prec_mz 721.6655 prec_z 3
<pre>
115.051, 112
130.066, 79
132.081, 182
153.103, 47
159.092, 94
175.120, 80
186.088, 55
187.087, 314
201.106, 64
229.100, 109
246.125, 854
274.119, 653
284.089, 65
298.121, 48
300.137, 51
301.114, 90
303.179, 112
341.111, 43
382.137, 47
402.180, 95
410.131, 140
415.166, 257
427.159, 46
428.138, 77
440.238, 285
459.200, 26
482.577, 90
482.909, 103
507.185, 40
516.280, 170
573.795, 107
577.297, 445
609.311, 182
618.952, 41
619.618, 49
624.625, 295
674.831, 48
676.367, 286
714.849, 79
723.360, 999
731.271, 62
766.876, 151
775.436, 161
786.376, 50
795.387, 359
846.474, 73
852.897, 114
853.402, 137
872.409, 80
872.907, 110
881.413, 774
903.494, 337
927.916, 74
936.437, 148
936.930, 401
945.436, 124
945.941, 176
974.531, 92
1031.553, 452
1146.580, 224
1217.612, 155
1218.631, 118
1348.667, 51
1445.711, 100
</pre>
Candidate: SWQGDGSPMAN[Deamidated]GAGAVVHHQR
Match probability: 99%
Modifications: deamidation on N11; Calculated monoisotopic mass: 2161.9712 Da; Error: +1.6 ppm; Taxon: Homo sapiens; Measured neutral mass: 2161.975 Da
Peak labels:
mz,ion
723.36,y14++
246.13,a2
881.41,y18++
274.12,b2
1031.55,y10
577.30,y4
936.93,y19-NH3++
795.39,y16++
903.49,y8
676.37,y5
440.24,y3
415.17,int. PMAN[Deamidated]
1146.58,y11
609.31,y12++
945.94,y19++ isotope
516.28,y10++
775.44,y6
1217.61,y12
766.88,y15++
936.44,y19-H2O++
853.40,y17++ isotope
945.44,y19++
852.90,y17++
303.18,y2
872.91,y18-H2O++ isotope
229.10,int. PM
573.80,y11++
1445.71,y14
402.18,b3
159.09,Imm-W
974.53,y9
301.11,int. QGD
175.12,y1
872.41,y18-H2O++
714.85,y14-NH3++
846.47,y7
201.11,int. PM-CO
186.09,int. QG
1348.67,y13
300.14,int. PMA
786.38,y16-H2O++
674.83,y13++
459.20,b4

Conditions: Origin (species): Homo sapiens. Digested with trypsin. The spectra were recorded with HCD fragmentation.